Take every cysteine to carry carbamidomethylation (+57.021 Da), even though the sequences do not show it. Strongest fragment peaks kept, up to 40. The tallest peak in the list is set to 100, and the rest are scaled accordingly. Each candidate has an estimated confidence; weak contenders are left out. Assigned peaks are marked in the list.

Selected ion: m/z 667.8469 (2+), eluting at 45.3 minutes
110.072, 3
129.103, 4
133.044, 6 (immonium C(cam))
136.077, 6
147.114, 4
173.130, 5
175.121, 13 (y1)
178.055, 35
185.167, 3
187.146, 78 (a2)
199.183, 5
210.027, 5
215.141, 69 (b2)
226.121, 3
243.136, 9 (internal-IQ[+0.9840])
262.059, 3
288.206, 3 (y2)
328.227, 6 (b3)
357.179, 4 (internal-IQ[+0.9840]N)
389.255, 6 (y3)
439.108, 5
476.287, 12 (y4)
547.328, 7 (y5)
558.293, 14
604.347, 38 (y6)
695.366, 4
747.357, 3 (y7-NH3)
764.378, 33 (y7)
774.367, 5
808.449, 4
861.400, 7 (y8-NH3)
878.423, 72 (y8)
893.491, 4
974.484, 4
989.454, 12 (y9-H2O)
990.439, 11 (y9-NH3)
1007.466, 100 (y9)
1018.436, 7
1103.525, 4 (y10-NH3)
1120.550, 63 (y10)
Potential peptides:
- TLIQ[+0.9840]NCGASTIR: 99%
Formula: C54H95N17O20S
Error: +9.9 ppm
Protein match: T-complex protein 1 subunit gamma (CCT3, P49368)
Organism: Homo sapiens
Order not shown by the fragments: T1-L2

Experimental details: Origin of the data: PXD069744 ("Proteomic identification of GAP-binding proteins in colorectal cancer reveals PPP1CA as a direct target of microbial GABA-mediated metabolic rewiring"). The sample comes from Homo sapiens. Conditions of this sample: strain: RKO; material: cell lysate; health: colorectal cancer; treatment: glyceraldehyde 3-phosphate. The digesting enzyme was trypsin. The measurements used Orbitrap Fusion Lumos as the mass spectrometer and HCD for fragmentation.